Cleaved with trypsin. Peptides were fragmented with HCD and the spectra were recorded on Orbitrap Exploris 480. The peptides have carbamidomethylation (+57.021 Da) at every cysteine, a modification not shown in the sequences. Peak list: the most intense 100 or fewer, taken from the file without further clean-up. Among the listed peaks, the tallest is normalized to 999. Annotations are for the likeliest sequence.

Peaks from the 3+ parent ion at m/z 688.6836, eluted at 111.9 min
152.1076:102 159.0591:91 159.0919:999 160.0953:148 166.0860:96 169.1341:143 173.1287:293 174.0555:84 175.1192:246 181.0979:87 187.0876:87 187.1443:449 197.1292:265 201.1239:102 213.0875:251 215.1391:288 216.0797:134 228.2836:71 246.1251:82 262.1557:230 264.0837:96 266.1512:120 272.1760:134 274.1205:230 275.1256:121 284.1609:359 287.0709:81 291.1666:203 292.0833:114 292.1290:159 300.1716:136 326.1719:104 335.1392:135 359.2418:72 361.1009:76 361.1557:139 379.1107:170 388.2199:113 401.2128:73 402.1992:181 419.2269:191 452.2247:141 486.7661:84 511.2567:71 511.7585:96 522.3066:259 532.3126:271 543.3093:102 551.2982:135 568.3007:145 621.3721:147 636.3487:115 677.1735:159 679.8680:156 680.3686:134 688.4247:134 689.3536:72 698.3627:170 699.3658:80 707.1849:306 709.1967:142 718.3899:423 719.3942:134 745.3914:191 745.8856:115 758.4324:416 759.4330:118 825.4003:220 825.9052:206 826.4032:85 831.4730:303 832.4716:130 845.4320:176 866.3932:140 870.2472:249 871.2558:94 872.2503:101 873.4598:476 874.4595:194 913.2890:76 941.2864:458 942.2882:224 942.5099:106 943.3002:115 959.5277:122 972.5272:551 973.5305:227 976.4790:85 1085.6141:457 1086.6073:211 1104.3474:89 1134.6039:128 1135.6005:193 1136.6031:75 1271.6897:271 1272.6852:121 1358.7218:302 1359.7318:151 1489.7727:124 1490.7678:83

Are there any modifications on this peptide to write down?
No modifications to list.

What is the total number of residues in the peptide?
The peptide has 17 residues.

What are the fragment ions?
175.1192 is y1 +R, 359.2418 is y3 +AI, 522.3066 is y4 +Y, 621.3721 is y5 +V, 758.4324 is y6 +H, 873.4598 is y7 +D, 972.5272 is y8 +V, 486.7661 is y8++, 1085.6141 is y9 +L, 543.3093 is y9++, 1271.6897 is y10 +W, 636.3487 is y10++, 1358.7218 is y11 +S, 679.8680 is y11++, 1489.7727 is y12 +M, 745.3914 is y12++, 825.4003 is y13++ +C, 215.1391 is b2 +LT, 197.1292 is b2-H2O, 284.1609 is b3-H2O, 187.1443 is a2, 173.1287 is internal-SL-CO, 201.1239 is internal-SL, 246.1251 is internal-LC-CO, 272.1760 is internal-WL-CO, 274.1205 is internal-LC, 300.1716 is internal-WL, 361.1009 is internal-CMS-H2O, 361.1557 is internal-SLC, 379.1107 is internal-CMS, 159.0919 is imm(W), 160.0953 is imm(W) iso1, 680.3686 is y11++ iso1, 759.4330 is y6 iso1, 825.9052 is y13++ iso1, 826.4032 is y13++ iso2, 874.4595 is y7 iso1, 973.5305 is y8 iso1, 1272.6852 is y10 iso1, 1359.7318 is y11 iso1, 1490.7678 is y12 iso1

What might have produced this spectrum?
LTSLCMSWLVDHVYAIR
Confidence: 99%

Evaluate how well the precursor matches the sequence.
Theory gives m/z 688.6850; the error is then -2.1 ppm.

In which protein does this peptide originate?
Protein phosphatase PP2A regulatory subunit A (101741612, A0A8R2AHV8), residues 445 to 461 (other genes whose proteins hold it: 1).

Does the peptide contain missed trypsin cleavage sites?
It has none.